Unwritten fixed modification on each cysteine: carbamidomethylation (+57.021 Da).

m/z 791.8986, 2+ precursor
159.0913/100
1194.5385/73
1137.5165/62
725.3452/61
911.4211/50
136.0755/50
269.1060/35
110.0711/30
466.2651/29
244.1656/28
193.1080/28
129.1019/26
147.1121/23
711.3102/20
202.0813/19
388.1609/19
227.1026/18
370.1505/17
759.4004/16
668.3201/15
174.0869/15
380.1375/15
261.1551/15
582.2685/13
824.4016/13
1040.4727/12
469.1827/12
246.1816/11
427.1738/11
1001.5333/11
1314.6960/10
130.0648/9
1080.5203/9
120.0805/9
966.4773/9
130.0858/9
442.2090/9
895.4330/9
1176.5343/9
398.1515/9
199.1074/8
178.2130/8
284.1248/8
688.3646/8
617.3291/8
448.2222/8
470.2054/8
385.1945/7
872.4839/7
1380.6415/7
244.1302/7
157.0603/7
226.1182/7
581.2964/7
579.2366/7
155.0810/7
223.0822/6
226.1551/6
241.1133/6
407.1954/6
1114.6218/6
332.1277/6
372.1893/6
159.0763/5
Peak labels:
  147.1121 y1+
  261.1551 y2+
  617.3291 y5+
  688.3646 y6+
  759.4004 y7+
  872.4839 y8+
  1001.5333 y9+
  1114.6218 y10+
  1314.6960 y12+
  269.1060 b2+
  398.1515 b3+
  469.1827 b4+
  582.2685 b5+
  711.3102 b6+
  824.4016 b7+
  895.4330 b8+
  448.2222 b8++
  966.4773 b9+
  1080.5203 b10+
  129.1019 y1-H2O+
  130.0858 y1-NH3+
  244.1302 y2-NH3+
  372.1893 y3-H2O+
  380.1375 b3-H2O+
  241.1133 a2+
  370.1505 a3+
  332.1277 internal MEA
  110.0711 immonium H
Top hit: HMEALEIAANLENK - near certain
Modified residues: none
Chemical formula: C67H111N19O23S
Bond coverage: 11 of 13
Neutral mass: 1581.783 Da

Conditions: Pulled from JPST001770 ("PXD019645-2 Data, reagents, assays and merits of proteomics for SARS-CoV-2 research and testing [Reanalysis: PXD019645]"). Proteolysis was carried out with trypsin. Instrument = Orbitrap Fusion Lumos.